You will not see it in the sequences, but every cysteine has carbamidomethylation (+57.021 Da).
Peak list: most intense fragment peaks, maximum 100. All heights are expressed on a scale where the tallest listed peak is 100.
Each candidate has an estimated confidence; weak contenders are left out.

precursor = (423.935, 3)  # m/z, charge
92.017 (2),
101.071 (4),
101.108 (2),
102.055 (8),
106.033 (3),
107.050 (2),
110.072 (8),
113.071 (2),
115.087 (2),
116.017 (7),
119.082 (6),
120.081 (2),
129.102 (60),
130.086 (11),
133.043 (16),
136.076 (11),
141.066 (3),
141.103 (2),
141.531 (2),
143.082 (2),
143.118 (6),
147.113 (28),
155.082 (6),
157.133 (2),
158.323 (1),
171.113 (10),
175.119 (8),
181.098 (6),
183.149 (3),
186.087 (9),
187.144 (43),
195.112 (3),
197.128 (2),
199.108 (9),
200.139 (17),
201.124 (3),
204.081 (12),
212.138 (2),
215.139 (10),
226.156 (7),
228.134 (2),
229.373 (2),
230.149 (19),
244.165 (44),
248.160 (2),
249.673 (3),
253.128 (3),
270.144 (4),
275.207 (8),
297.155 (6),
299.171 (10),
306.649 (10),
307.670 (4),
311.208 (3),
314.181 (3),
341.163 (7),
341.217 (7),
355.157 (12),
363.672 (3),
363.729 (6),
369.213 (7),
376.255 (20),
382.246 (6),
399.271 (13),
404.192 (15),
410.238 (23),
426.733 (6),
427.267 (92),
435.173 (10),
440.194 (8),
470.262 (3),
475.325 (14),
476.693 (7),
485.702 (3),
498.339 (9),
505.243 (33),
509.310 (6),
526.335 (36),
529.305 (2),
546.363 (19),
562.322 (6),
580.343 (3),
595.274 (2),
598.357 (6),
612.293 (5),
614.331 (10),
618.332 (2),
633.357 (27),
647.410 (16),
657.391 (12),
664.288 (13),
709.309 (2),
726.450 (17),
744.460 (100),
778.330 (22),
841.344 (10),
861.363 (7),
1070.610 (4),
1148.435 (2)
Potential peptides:
  KANIVPTAVTKK 0.99
Formula: C57H104N16O16; Theoretical neutral mass: 1268.7816 Da; Intensity explained: 49%; Bond coverage: 10 of 11; Source protein: Dihydropyrimidine dehydrogenase [NADP(+)] (NEMVEDRAFT_v1g190441, A7SJG5); Protein positions: 23-34; Observed mass: 1268.783 Da
Assignments: a1 = 101.108, y1-H2O = 129.102, y1-NH3 = 130.086, y1 = 147.113, b2 = 200.139, int PTA = 270.144, y2 = 275.207, b3-NH3 = 297.155, int ANI = 299.171, b3 = 314.181, y7-H2O++ = 363.729, int VPTA = 369.213, y3 = 376.255, a4 = 399.271, b4-NH3 = 410.238, b4 = 427.267, int PTAVT = 470.262, y4 = 475.325, a5 = 498.339, b5-NH3 = 509.310, b5 = 526.335, y5 = 546.363, int PTAVTK = 598.357, y6 = 647.410, y7-H2O = 726.450, y7 = 744.460

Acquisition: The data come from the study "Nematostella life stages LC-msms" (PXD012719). Biological source: Nematostella vectensis. Proteolysis was carried out with trypsin. MS/MS acquired on Q Exactive. Fragments with a clear isotope pattern were recalculated as singly charged ions.